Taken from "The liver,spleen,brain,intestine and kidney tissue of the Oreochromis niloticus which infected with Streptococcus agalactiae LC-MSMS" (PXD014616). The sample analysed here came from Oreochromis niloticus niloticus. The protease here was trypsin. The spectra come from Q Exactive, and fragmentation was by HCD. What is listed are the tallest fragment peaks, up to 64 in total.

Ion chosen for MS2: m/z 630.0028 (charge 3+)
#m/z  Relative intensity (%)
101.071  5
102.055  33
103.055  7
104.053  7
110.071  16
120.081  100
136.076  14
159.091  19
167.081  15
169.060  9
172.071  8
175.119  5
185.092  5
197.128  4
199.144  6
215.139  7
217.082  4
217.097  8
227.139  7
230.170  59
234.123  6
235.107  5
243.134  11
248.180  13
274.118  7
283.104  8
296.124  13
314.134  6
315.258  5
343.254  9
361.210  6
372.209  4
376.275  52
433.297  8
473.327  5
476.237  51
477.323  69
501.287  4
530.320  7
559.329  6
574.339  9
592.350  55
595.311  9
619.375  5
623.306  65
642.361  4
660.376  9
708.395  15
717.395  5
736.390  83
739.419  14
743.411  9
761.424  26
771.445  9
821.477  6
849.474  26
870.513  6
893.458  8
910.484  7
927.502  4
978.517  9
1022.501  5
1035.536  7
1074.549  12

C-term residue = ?
Lysine [K].

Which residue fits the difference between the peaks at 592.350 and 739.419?
The separation is 147.069, consistent with phenylalanine (F) at residue mass 147.068.

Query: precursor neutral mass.
It comes to 1886.987 Da, via (m/z − 1.00728) × 3.

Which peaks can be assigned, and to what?
y1 +K(tmt) 376.275
y2 +T 477.323
y3 +D 592.350
y4 +F 739.419
y6 +GN 910.484
b1 +(tmt)-M 361.210
b2 +D 476.237
b3 +F 623.306
b4 +L 736.390
b5 +L 849.474
b6 +E 978.517
b7 +G 1035.536
y3-H2O 574.339
y6-NH3 893.458
y7-NH3 1022.501
a3 595.311
a4 708.395
a5 821.477
int GN 172.071
int LE-CO 215.139
int DT 217.082
int LE 243.134
immonium E 102.055
immonium M 104.053
immonium F 120.081
whole tag 230.170

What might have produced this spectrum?
(tmt)-MDFLLEGNFDTK(tmt)
Estimated confidence: 99%
Runners-up: nothing close

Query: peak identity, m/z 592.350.
Identity of m/z 592.350: y3 - the last 3 residues (DTK), charge 1+.